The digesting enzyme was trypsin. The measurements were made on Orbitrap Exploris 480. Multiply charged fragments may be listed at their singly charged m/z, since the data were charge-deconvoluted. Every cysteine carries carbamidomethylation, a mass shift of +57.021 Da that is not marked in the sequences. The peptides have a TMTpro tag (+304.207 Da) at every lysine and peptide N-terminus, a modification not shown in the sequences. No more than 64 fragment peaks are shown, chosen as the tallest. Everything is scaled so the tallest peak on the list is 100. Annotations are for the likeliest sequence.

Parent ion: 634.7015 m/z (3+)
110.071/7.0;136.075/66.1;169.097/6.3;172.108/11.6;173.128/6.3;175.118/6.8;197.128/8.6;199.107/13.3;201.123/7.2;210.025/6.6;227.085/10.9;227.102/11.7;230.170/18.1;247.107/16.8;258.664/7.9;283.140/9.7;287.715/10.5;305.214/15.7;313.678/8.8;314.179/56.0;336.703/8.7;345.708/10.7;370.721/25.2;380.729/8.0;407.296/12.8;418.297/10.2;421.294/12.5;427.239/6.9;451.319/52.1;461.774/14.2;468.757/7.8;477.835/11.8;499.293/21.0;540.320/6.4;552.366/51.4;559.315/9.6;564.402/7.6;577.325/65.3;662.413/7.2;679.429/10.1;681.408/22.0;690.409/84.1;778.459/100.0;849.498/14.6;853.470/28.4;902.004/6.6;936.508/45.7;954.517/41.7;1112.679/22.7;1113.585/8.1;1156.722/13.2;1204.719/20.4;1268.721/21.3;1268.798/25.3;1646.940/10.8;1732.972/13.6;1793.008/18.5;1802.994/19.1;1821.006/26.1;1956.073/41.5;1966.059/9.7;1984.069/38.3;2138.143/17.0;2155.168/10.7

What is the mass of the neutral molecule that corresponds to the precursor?
A neutral mass of 1901.083 Da follows from (m/z − 1.00728) × 3.

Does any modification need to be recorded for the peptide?
No modification to report.

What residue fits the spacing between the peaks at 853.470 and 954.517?
The gap is 101.047, which matches threonine (T), residue mass 101.048.

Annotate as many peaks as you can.
  451.319 y1 +K
  552.366 y2 +T
  681.408 y3 +E
  778.459 y4 +P
  849.498 y5 +A
  577.325 b3 +GNT
  690.409 b4 +L
  853.470 b5 +Y
  954.517 b6 +T
  380.729 y4-H2O 2+
  559.315 b3-H2O
  936.508 b6-H2O
  662.413 a4
  169.097 int. AP
  173.128 int. TV-CO
  199.107 int. PE-CO
  201.123 int. TV
  227.102 int. PE
  136.075 imm Y
  305.214 intact tag

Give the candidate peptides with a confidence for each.
GNTLYTVAPETK (prob. 99%)

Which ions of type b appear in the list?
b3, b4, b5 and b6.

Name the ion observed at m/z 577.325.
At m/z 577.325: b3, corresponding to the first 3 residues (GNT), charge 1+.

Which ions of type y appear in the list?
y1, y2, y3, y4 and y5.

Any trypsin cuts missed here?
No site was missed.